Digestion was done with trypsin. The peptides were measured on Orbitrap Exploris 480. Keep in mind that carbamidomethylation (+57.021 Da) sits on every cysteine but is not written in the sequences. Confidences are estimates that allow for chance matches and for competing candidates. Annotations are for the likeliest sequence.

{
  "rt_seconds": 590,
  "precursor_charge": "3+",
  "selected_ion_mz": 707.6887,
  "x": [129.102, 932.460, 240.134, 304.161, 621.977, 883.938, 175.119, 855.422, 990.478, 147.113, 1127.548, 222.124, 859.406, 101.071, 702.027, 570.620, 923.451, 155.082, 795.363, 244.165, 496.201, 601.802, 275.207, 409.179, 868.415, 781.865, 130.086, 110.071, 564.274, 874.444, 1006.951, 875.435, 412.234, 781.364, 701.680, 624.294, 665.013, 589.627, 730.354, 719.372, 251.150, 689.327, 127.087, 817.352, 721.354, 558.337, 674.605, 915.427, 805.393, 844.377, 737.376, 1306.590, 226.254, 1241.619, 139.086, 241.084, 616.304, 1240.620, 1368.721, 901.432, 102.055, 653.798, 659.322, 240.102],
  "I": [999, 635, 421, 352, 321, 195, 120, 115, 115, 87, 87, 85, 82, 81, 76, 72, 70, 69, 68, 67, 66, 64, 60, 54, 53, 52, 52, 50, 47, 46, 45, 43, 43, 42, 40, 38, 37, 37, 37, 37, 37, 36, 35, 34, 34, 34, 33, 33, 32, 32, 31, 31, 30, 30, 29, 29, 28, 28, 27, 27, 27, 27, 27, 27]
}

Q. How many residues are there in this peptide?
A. Its length is 18 residues.

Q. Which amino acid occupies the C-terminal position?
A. Lysine, i.e. K.

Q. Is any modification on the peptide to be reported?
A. No modifications to list.

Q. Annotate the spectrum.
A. y1-H2O = 129.102; y16++ = 932.460; b2-H2O = 240.134; y16+++ = 621.977; y15++ = 883.938; y14++ = 855.422; y8 = 990.478; y1 = 147.113; y9 = 1127.548; imm(Q) = 101.071; y16-H2O++ = 923.451; int PGPED = 496.201; y2 = 275.207; y1-NH3 = 130.086; imm(H) = 110.071; y9++ = 564.274; y15-NH3++ = 875.435; int PWK = 412.234; prec-H2O+++ = 701.680; int PGPEDK = 624.294; y15+++ = 589.627; y4 = 558.337; b16-NH3++ = 915.427; y6 = 805.393; y10 isotope = 1241.619; y10 = 1240.620; y11 = 1368.721; a1 = 102.055

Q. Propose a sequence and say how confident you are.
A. EKPGPEDKLHGQCSPWKK
Estimated probability: 99%